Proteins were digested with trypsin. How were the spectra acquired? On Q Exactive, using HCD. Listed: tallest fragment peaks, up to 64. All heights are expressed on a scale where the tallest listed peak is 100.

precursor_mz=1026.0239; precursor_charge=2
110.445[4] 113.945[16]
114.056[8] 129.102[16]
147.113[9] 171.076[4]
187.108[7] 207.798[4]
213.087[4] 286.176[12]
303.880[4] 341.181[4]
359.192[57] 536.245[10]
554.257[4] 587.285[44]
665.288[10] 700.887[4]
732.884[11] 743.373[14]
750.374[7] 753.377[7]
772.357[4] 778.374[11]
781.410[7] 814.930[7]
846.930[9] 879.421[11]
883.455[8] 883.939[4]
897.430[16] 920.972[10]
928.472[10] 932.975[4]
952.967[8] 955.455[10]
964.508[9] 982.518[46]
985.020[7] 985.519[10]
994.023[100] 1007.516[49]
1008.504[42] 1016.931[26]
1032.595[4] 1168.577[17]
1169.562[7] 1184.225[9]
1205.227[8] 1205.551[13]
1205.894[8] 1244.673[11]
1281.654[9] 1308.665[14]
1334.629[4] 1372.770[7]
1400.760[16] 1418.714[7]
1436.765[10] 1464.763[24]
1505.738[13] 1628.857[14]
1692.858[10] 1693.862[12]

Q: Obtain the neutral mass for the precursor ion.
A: 2050.033 Da; that is (m/z − 1.00728) times 2.

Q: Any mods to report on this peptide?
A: Yes, namely oxidation on M5.

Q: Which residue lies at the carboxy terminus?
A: That is lysine (K).

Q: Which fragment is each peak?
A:
m/z 994.02: p-CH4SO++
m/z 359.19: y3+
m/z 982.52: y18++
m/z 587.29: y5+
m/z 1464.76: b14+
m/z 1168.58: y11+
m/z 129.10: y1-H2O+
m/z 1400.76: b14-CH4SO+
m/z 1628.86: b16-CH4SO+
m/z 1308.67: b12+
m/z 743.37: y7+
m/z 1505.74: y14+
m/z 1693.86: b16+ iso1
m/z 286.18: b3+
m/z 1244.67: b12-CH4SO+
m/z 732.88: b14++
m/z 1436.77: a14+
m/z 1692.86: b16+
m/z 955.46: y9+
m/z 147.11: y1+
m/z 1281.65: y12+
m/z 846.93: b16++
m/z 952.97: b18++
m/z 1418.71: y13+
m/z 781.41: b15++
m/z 187.11: b2+
m/z 753.38: y14++
m/z 341.18: y3-H2O+
m/z 1032.60: b10-CH4SO+
m/z 932.98: y17++

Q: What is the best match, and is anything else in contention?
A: SVVLM(+15.99)SHLGRPDGVPMPDK
Reliability: 99%

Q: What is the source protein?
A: Phosphoglycerate kinase 1 (PGK1, P00558), residues 57 to 75.